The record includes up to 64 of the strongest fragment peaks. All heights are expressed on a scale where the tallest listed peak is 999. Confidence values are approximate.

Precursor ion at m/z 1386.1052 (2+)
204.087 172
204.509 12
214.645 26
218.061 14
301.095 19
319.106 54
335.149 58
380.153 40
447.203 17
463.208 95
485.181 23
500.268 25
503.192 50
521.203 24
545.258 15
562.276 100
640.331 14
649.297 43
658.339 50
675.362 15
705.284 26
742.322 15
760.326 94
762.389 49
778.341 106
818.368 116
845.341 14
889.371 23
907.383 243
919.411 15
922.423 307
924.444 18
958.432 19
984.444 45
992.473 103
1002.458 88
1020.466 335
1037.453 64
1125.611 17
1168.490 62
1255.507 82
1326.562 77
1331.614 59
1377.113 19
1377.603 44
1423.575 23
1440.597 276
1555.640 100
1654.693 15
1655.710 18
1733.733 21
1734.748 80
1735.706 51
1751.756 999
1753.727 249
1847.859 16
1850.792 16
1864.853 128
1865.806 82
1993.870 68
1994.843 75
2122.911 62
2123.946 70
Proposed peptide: TTC[Carbamidomethyl]GTKEEIPVDNASMDC[Carbamidomethyl]SIVQC[Carbamidomethyl]R
Match confidence: more likely than not
Precursor neutral mass: 2770.196 Da
Fragment ions:
335.149	y(2) +C[Carbamidomethyl]R
463.208	y(3) +Q
562.276	y(4) +V
675.362	y(5) +I
762.389	y(6) +S
922.423	y(7) +C[Carbamidomethyl]
1037.453	y(8) +D
1168.490	y(9) +M
1255.507	y(10) +S
1326.562	y(11) +A
1440.597	y(12) +N
1555.640	y(13) +D
1654.693	y(14) +V
1751.756	y(15) +P
1864.853	y(16) +I
1993.870	y(17) +E
2122.911	y(18) +E
521.203	b(5)
649.297	b(6) +K
778.341	b(7) +E
907.383	b(8) +E
1020.466	b(9) +I
1331.614	b(12) +PVD
1734.748	b(16)
545.258	y(4)-17
658.339	y(5)-17
1423.575	y(12)-17
1733.733	y(15)-18
503.192	b(5)-18
760.326	b(7)-18
889.371	b(8)-18
1002.458	b(9)-18
992.473	a(9)
1377.113	precursor-18^2
1377.603	precursor-17^2
218.061	internal C[Carbamidomethyl]G
301.095	internal TC[Carbamidomethyl]G-18
319.106	internal TC[Carbamidomethyl]G
447.203	internal C[Carbamidomethyl]GTK
500.268	internal KEEI
1655.710	y(14) iso1

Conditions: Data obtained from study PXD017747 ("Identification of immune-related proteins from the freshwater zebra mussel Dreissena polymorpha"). The sample under study is from Dreissena polymorpha. The study looks for immune proteins of the zebra mussel Dreissena polymorpha by exposing pooled hemolymph ex vivo for 4 h to the protozoan Cryptosporidium parvum or to RNA poly I:C (a virus mimic), against unexposed controls. Hemocytes and plasma were analysed separately by label-free shotgun proteomics, with five replicates per condition and compartment. Digest: trypsin. Mass spectrometer: Q Exactive HF.